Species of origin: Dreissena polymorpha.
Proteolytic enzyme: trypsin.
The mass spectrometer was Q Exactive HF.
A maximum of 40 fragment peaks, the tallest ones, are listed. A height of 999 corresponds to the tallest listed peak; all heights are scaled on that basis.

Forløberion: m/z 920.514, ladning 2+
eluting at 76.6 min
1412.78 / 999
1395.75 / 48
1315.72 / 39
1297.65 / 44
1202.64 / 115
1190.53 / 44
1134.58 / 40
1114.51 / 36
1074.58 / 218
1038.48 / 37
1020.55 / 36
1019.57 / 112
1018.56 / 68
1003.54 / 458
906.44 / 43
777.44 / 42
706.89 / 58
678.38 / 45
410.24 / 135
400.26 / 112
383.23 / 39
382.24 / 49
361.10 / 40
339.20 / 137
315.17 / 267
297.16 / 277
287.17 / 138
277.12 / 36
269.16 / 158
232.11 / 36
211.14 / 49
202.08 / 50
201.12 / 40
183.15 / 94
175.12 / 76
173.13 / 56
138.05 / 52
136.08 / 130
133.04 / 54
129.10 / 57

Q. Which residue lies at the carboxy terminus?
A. Arginine, written R.

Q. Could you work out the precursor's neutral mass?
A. M = (m/z − 1.00728) × 2 = 1839.013 Da.

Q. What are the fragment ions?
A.
- 1412.78: y13+
- 1003.54: y9+
- 297.16: b4-H2O+
- 315.17: b4+
- 1074.58: y10+
- 287.17: a4+
- 339.20: internal PLQ
- 410.24: b5-H2O+
- 1202.64: y11+
- 183.15: internal IP-CO
- 175.12: y1+
- 706.89: y13++
- 173.13: internal SI-CO
- 202.08: b3+
- 211.14: internal IP
- 1395.75: y13-NH3+
- 678.38: y6+
- 777.44: y7+
- 201.12: internal SI
- 1315.72: y12+

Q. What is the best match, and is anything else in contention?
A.
1. GGSIIPLQAPEVTTTLSR [99%]

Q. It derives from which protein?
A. P-type domain-containing protein (DPMN_025947, A0A9D4LRZ4), residues 821 to 838.